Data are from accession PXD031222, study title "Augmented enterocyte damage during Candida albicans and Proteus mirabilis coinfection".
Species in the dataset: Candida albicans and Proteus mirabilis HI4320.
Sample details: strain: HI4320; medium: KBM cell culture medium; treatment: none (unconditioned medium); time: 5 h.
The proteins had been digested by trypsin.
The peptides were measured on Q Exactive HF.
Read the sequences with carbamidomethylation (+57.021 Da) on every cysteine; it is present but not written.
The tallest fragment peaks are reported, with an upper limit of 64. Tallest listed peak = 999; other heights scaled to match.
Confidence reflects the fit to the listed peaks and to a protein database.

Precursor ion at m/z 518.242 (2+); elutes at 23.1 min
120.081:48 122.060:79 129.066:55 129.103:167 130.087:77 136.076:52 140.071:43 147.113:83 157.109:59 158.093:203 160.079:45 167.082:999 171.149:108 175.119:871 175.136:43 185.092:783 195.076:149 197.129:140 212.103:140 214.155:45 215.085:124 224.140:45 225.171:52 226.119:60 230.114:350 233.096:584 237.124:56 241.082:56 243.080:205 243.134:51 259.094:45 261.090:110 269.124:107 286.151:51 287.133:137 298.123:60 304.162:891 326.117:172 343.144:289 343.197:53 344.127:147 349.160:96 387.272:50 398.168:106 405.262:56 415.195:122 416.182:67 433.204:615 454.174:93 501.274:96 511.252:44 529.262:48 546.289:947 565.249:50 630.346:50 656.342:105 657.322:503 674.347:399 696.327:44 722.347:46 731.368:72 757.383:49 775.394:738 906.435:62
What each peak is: y4 (546.289), y2 (304.162), y1 (175.119), y6 (775.394), y3 (433.204), a2 (233.096), y5-NH3 (657.322), y5 (674.347), int(TQ) (230.114), b2-H2O (243.080), y1-NH3 (158.093), b3-H2O (344.127), int(TQ-H2O) (212.103), y2-NH3 (287.133), y3-H2O (415.195), b2 (261.090), y5-H2O (656.342), y3-NH3 (416.182), y7 (906.435), y1-H2O (157.109), int(EE-H2O) (241.082), int(TQL) (343.197), int(LE) (243.134), y2-H2O (286.151), y6-H2O (757.383), y4-NH3 (529.262), int(EE) (259.094)
Rank 1: EMTQLEER (confidence 99%)
Modifications: none
Formula: C41H70N12O17S
Matched intensity: 62%
Species: Proteus mirabilis